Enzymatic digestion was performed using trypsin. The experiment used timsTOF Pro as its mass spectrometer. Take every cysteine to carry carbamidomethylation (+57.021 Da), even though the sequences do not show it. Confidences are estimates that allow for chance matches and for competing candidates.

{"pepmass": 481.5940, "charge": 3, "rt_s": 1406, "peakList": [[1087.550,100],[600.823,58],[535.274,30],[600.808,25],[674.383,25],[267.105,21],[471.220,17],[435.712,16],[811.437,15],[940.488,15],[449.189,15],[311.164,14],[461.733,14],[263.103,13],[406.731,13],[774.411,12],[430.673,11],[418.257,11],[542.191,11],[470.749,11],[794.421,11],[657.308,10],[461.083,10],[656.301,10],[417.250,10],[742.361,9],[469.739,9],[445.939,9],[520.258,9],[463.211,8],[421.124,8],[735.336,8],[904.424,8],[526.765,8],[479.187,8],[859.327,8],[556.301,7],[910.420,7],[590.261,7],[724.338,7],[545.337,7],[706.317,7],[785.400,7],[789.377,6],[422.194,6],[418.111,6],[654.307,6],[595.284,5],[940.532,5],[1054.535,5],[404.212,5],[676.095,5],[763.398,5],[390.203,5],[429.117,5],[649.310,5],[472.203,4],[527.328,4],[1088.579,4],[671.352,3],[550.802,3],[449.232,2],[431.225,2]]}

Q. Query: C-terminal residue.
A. Lysine (K)

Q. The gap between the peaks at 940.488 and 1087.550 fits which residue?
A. Delta = 147.062; match: phenylalanine (F) (residue mass 147.068).

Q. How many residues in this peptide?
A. Residues: 12.

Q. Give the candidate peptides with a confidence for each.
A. ELIFEHEKAQAK (99%)

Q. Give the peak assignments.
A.
- internal-IFE, 390.203
- y4, 417.250
- y8-H2O 2+, 461.733
- y8 2+, 470.749
- y9-H2O 2+, 535.274
- y5, 545.337
- y10 2+, 600.823
- y6, 674.383
- y7-NH3, 794.421
- y7, 811.437
- y8, 940.488
- y9, 1087.550

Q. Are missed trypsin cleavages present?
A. Uncut after K8; total 1.